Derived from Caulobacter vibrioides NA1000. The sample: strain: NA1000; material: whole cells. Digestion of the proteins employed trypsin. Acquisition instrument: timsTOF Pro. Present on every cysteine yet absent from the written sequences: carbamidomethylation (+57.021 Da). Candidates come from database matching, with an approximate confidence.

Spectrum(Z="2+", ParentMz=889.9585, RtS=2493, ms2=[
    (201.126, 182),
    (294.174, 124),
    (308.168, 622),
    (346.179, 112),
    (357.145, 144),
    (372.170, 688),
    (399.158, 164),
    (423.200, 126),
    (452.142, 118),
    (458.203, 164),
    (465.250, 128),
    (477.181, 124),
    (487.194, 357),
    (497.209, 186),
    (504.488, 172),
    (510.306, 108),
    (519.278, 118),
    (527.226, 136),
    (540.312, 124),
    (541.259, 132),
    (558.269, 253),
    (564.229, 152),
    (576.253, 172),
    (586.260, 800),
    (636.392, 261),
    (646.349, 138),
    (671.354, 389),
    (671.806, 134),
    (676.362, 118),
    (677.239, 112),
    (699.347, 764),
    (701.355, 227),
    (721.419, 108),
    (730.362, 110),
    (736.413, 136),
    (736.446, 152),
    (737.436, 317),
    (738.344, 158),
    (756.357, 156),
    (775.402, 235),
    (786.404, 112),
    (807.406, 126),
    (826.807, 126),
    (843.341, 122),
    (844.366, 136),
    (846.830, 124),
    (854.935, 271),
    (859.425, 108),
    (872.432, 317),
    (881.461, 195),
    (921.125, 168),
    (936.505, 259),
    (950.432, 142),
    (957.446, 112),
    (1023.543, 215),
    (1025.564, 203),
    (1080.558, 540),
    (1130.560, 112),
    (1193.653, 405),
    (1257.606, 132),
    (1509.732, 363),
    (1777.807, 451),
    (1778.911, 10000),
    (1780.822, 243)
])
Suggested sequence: AHYDVLGSEATSLLFR [0.90]
Monoisotopic mass: 1777.8999 Da
Precursor error: +1.4 ppm
Backbone bonds with an ion: 7 of 15
Protein's organism: Caulobacter vibrioides
Peak identities: 372.170 (b3); 487.194 (b4); 558.269 (a5); 586.260 (b5); 671.354 (a6); 699.347 (b6); 736.446 (y6); 738.344 (b7-H2O); 756.357 (b7); 881.461 (p-NH3²⁺); 936.505 (y8); 1023.543 (y9); 1080.558 (y10); 1193.653 (y11); 1778.911 (p)